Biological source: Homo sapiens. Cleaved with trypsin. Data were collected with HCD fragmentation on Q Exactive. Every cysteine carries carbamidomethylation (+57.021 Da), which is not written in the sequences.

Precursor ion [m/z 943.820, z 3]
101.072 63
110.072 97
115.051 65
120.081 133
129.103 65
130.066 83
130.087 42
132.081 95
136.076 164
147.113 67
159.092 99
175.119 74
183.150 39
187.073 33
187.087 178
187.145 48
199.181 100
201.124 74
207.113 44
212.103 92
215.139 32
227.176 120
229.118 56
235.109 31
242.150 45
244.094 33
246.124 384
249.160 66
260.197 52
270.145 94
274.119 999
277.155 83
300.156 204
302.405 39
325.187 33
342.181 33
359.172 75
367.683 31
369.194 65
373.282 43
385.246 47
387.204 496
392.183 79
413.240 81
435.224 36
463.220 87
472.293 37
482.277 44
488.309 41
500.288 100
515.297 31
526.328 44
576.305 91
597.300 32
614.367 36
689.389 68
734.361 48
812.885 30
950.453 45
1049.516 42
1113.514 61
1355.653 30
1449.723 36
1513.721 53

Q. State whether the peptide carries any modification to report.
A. Yes, it carries a diglycine remnant of ubiquitin on K14 and oxidation on M17.

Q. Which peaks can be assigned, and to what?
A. y1 +K = 147.113, y2 +L = 260.197, y3 +L = 373.282, y3^2 = 187.145, y4 +D = 488.309, y8 = 950.453, y9 +Y = 1113.514, y10 +K(gg) = 1355.653, y12 +SA = 1513.721, b2 +SW = 274.119, b3 +L = 387.204, b4 +L = 500.288, y1-H2O = 129.103, y1-NH3 = 130.087, y9-CH4SO = 1049.516, y12-CH4SO = 1449.723, y13-NH3^2 = 812.885, b3-H2O = 369.194, b4-H2O = 482.277, a2 = 246.124, a4 = 472.293, internal AD = 187.073, internal LL-CO = 199.181, internal DI-CO = 201.124, internal LL = 227.176, internal DI = 229.118, internal IQ = 242.150, internal IY-CO = 249.160, internal IY = 277.155, internal LAD = 300.156, internal DIY = 392.183, internal LLAD = 413.240, internal ADIY = 463.220, Q immonium = 101.072, Y immonium = 136.076, W immonium = 159.092

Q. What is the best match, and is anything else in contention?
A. SWLLLADIYIQSAK(gg)YDM(ox)AEDLLK (99%)

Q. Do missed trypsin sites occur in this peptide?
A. No site was missed.

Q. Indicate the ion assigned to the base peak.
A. The peak at m/z 274.119 is the ion b2, which here means the first 2 residues (SW), charge 1+.

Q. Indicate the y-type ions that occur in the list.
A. y1, y2, y3, y4, y8, y9, y10 and y12.